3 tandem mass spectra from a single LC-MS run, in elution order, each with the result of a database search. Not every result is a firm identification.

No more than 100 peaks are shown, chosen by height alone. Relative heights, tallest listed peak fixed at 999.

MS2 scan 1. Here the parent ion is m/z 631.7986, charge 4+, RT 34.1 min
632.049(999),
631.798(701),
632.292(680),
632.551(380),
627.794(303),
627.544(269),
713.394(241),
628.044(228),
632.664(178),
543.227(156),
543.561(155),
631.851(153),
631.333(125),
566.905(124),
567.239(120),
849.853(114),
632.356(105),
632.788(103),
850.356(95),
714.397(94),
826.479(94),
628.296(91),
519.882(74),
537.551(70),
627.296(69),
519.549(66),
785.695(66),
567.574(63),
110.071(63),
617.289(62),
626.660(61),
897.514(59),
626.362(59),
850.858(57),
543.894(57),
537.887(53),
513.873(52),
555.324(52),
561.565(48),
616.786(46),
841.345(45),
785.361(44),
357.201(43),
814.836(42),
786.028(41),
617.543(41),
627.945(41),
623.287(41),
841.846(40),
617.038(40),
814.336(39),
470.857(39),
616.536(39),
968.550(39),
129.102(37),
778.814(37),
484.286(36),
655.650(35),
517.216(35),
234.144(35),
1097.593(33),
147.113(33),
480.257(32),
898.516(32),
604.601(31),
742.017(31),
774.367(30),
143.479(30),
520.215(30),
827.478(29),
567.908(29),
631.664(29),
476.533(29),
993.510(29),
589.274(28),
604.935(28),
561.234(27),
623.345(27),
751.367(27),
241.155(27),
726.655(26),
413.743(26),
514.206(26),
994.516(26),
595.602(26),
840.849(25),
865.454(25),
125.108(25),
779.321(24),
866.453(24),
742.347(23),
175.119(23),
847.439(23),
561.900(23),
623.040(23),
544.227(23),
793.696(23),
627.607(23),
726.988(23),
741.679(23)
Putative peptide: (ac)-KMEESRDDQHEEAALSAAHLSK (85%); other (15%)
Explained intensity: 66%
Fragment ions: parent++++ 13C = 632.049, parent++++ = 631.798, parent-NH3++++ 13C = 627.794, parent-NH3++++ = 627.544, y7 = 713.394, parent-NH3++++ 13C2 = 628.044, b13+++ = 543.227, b13+++ 13C = 543.561, b14+++ = 566.905, b14+++ 13C = 567.239, b14++ = 849.853, b14++ 13C = 850.356, y7 13C = 714.397, y8 = 826.479, parent-NH3++++ 13C3 = 628.296, b12+++ 13C = 519.882, parent-H2O++++ = 627.296, b12+++ = 519.549, y21+++ 13C = 785.695, b14+++ 13C2 = 567.574, H immonium = 110.071, y9 = 897.514, y6 = 626.362, b14++ 13C2 = 850.858, b13+++ 13C2 = 543.894, y5 = 555.324, b14-NH3++ = 841.345, y21+++ = 785.361, y7++ = 357.201, b13++ 13C = 814.836, y21+++ 13C2 = 786.028, b14-NH3++ 13C = 841.846, b13++ = 814.336, y10 = 968.550, y1-H2O = 129.102, b12++ = 778.814, y4 = 484.286, y18+++ = 655.650, b8++ = 517.216, y2 = 234.144, y11 = 1097.593, y1 = 147.113, y9 13C = 898.516, b15+++ = 604.601, y20+++ 13C = 742.017, b12+++ 13C2 = 520.215, y8 13C = 827.478, b14+++ 13C3 = 567.908, b11+++ = 476.533, y21++++ = 589.274, b15+++ 13C = 604.935, b19+++ = 726.655, y8++ = 413.743, b14-H2O++ = 840.849, b12++ 13C = 779.321, y20+++ 13C2 = 742.347, b13+++ 13C3 = 544.227, b19+++ 13C = 726.988, y20+++ = 741.679

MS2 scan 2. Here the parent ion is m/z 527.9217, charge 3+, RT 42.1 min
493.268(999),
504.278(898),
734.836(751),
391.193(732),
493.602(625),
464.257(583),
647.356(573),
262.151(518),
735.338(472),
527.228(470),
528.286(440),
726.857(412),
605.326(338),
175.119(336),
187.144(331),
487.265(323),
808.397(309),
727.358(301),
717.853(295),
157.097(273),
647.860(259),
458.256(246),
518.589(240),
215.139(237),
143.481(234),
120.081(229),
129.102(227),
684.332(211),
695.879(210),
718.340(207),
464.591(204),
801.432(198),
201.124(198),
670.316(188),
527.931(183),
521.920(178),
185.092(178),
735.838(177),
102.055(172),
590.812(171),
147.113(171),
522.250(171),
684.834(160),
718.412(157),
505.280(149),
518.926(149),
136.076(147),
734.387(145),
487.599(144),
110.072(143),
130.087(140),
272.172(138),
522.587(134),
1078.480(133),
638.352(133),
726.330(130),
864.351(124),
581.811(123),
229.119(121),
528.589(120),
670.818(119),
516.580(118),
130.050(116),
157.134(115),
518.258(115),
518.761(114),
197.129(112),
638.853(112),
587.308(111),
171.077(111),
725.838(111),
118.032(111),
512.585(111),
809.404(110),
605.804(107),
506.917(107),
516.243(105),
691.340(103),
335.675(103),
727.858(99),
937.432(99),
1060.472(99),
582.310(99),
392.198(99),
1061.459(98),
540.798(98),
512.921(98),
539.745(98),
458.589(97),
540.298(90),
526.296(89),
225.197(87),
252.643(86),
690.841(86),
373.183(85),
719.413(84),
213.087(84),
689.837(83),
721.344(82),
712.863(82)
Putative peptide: DSNGEE(-h2o)IHLTLESR (60%); DS(-h2o)NGEEIHLTLESR (10%); D(-h2o)SNGEEIHLTLESR (10%); DSNGE(-h2o)EIHLTLESR (5%)
Fragment ions for the first candidate: y4 = 504.278, y3 = 391.193, y2 = 262.151, y5 = 605.326, y1 = 175.119, parent-H2O+++ = 521.920, E immonium = 102.055, parent-H2O+++ 13C = 522.250, y6 = 718.412, y4 13C = 505.280, H immonium = 110.072, parent-H2O+++ 13C2 = 522.587, b10 = 1078.480, b8 = 864.351, b10-H2O = 1060.472, y3 13C = 392.198, b10-NH3 = 1061.459, y9++ 13C = 540.798, b10++ = 539.745, y9++ = 540.298, y4++ = 252.643, y3-H2O = 373.183, y6 13C = 719.413

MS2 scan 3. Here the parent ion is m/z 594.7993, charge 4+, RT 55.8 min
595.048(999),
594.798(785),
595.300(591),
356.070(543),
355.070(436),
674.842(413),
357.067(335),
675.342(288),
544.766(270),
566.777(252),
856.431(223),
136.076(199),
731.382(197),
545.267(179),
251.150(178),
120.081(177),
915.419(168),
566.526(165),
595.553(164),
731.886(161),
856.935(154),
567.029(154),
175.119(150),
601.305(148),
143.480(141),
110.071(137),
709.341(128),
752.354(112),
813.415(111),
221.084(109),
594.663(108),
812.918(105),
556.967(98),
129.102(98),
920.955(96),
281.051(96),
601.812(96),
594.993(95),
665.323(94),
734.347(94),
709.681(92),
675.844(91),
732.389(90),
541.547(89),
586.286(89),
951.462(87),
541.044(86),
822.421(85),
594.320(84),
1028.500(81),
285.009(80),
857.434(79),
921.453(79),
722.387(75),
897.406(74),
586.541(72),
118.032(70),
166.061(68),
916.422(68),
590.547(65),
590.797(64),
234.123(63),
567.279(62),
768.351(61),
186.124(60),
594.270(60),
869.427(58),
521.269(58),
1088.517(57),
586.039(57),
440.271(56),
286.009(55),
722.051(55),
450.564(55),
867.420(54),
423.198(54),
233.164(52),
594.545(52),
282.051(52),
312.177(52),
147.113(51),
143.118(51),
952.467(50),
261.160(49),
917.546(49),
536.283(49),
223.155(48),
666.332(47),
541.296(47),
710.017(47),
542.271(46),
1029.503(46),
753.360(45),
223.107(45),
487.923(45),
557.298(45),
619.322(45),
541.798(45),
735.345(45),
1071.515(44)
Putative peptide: IHGDLESYIFLHELD(-h2o)GDKHR (45%); IHGDLESYIFLHELDGD(-h2o)KHR (45%)
Fragment ions for the first candidate: parent++++ 13C = 595.048, parent++++ = 594.798, parent++++ 13C2 = 595.300, y11++ = 674.842, y11++ 13C = 675.342, y9++ = 544.766, y19++++ 13C = 566.777, y14++ = 856.431, Y immonium = 136.076, y12++ = 731.382, y9++ 13C = 545.267, b2 = 251.150, F immonium = 120.081, b8 = 915.419, y19++++ = 566.526, parent++++ 13C3 = 595.553, y12++ 13C = 731.886, y14++ 13C = 856.935, y19++++ 13C2 = 567.029, y1 = 175.119, y10++ = 601.305, H immonium = 110.071, y6 = 709.341, b7 = 752.354, y13++ 13C = 813.415, y13++ = 812.918, y15++ = 920.955, y10++ 13C = 601.812, b6 = 665.323, b7-H2O = 734.347, y11++ 13C2 = 675.844, y12++ 13C2 = 732.389, y8 = 951.462, y7 = 822.421, b9 = 1028.500, y14++ 13C2 = 857.434, y15++ 13C = 921.453, b8-H2O = 897.406, b8 13C = 916.422, parent-NH3++++ = 590.547, parent-NH3++++ 13C = 590.797, y19++++ 13C3 = 567.279, y9 = 1088.517, y3 = 440.271, b4 = 423.198, int IF-CO = 233.164, y2 = 312.177, y8 13C = 952.467, int IF = 261.160, b5 = 536.283, a2 = 223.155, b6 13C = 666.332, b9 13C = 1029.503, b7 13C = 753.360, y12+++ = 487.923, b7-H2O 13C = 735.345

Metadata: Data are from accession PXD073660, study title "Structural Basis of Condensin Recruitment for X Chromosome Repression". The sample comes from Caenorhabditis elegans. Proteolytic enzyme: trypsin. Data acquired on Orbitrap Ascend.